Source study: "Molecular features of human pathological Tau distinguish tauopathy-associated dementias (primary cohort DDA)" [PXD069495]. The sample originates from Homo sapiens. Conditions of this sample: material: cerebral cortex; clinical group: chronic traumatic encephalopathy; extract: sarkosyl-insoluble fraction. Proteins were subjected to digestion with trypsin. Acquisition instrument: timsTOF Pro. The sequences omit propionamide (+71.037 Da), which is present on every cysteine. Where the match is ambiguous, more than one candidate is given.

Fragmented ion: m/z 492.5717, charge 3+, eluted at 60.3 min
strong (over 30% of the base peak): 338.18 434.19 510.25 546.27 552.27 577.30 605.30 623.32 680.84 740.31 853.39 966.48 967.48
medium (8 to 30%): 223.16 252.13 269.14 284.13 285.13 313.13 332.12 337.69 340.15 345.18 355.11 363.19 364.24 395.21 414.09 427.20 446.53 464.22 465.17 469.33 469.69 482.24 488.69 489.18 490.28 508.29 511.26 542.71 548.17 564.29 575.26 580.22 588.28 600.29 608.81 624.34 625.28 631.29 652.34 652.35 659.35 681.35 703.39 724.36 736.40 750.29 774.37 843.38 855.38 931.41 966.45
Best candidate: N(+0.98)GSLHIIDDFESK 99%
Chemical formula: C64H98N16O24 | Bonds covered: 10 of 12 | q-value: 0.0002 | Species: Homo sapiens | Order not shown by the fragments: E11-K13
Labelled peaks: 338.18 is int SLH | 345.18 is y3-H2O | 363.19 is y3 | 364.24 is int LHI | 395.21 is int GSLH | 427.20 is y7^2 | 510.25 is y4 | 552.27 is y9^2 | 600.29 is y10-NH3^2 | 605.30 is b6-H2O | 608.81 is y10^2 | 623.32 is b6 | 625.28 is y5 | 652.34 is y11^2 | 680.84 is y12^2 | 736.40 is b7 | 740.31 is y6 | 853.39 is y7 | 966.45 is b9 | 966.48 is y8